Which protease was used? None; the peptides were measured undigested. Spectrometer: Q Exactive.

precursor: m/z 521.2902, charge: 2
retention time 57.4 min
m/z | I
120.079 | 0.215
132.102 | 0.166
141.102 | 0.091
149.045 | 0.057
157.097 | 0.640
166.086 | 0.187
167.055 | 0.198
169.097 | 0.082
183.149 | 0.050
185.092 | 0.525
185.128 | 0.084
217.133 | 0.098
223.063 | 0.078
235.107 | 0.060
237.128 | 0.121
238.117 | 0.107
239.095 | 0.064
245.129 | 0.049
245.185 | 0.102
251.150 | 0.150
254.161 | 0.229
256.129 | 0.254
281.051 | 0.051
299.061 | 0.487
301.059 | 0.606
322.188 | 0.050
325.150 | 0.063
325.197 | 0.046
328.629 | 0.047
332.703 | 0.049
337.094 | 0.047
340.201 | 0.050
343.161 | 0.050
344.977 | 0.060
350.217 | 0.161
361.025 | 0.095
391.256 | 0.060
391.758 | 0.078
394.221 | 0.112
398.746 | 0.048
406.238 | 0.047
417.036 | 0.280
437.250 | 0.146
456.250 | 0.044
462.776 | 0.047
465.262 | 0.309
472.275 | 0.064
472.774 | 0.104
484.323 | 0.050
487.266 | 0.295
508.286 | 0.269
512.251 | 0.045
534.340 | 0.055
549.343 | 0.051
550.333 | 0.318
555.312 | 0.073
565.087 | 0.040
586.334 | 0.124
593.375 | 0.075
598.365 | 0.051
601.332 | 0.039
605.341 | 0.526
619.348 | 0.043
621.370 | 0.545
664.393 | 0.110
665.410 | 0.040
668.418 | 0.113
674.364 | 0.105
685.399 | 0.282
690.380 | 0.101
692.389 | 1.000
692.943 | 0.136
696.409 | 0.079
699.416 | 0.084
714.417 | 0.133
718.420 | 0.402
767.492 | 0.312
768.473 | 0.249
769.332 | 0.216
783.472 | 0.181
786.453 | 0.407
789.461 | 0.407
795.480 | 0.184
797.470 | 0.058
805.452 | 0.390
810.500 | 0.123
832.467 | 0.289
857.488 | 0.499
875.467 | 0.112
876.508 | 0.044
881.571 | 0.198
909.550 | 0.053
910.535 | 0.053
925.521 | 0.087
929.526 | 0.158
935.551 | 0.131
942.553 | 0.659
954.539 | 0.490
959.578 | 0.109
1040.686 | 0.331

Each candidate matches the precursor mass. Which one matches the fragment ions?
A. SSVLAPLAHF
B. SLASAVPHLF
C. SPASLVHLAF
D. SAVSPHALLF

Answer: C (SPASLVHLAF). The b and y ion matches total 5 for A, 3 for B, 13 for C and 3 for D.

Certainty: 0.99
Peaks accounted for: [(166.086, "y1"), (487.266, "y4"), (586.334, "y5"), (699.416, "y6"), (786.453, "y7"), (857.488, "y8"), (954.539, "y9"), (185.092, "b2"), (256.129, "b3"), (343.161, "b4"), (456.250, "b5"), (555.312, "b6"), (805.452, "b8"), (238.117, "b3-H2O"), (325.150, "b4-H2O"), (674.364, "b7-H2O"), (157.097, "a2"), (322.188, "int. HLA"), (350.217, "int. LVH"), (437.250, "int. SLVH"), (605.341, "int. PASLVH"), (120.079, "Imm-F")]